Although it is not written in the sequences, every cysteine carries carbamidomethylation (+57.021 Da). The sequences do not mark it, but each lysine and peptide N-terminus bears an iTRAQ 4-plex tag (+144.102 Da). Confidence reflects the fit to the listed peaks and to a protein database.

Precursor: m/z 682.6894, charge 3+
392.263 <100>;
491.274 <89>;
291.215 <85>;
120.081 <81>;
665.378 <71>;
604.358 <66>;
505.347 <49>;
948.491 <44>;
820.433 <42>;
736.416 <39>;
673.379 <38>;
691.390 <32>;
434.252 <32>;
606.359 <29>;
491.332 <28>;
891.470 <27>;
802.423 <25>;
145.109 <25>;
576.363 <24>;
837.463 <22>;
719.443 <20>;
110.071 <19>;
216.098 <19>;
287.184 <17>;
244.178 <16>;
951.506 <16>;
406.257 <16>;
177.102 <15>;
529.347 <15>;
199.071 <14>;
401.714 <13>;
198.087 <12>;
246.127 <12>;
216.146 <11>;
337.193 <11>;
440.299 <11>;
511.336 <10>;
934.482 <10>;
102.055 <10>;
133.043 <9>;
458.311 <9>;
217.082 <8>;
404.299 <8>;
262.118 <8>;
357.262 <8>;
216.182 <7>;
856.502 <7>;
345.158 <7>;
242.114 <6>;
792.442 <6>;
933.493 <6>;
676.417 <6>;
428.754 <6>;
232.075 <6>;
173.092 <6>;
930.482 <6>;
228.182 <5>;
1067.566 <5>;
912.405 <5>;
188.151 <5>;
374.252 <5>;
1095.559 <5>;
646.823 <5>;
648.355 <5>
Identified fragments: y2 = 392.263, b4 = 491.274, y1 = 291.215, F immonium = 120.081, y4 = 665.378, b5 = 604.358, y3 = 505.347, b9 = 948.491, b7 = 820.433, y5 = 736.416, b6-H2O = 673.379, b6 = 691.390, b3 = 434.252, b8 = 891.470, b7-H2O = 802.423, cleaved tag = 145.109, a5 = 576.363, y6 = 837.463, NT internal = 216.098, b2 = 287.184, y7 = 951.506, a3 = 406.257, SE-H2O internal = 199.071, NT-H2O internal = 198.087, b1 = 216.146, y7-NH3 = 934.482, E immonium = 102.055, C(cam) immonium = 133.043, SE internal = 217.082, FN internal = 262.118, ACL internal = 345.158, a7 = 792.442, y7-H2O = 933.493, AC internal = 232.075, TA internal = 173.092, b9-H2O = 930.482, a10 = 1067.566, a1 = 188.151, y2-H2O = 374.252, b10 = 1095.559, y4-NH3 = 648.355
Proposed peptide: AAFGLSEAGFNTACLTK, 99%
Formula: C85[13C]6H144N22[15N]2O27S
Calculated monoisotopic mass: 2045.0495 Da

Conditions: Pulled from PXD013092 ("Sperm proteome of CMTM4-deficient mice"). The analysed material came from Mus musculus. Sample conditions: material: sperm; itraq mix: Cmtm4 knockout and wild type. Protease used: trypsin. Spectrometer: Q Exactive.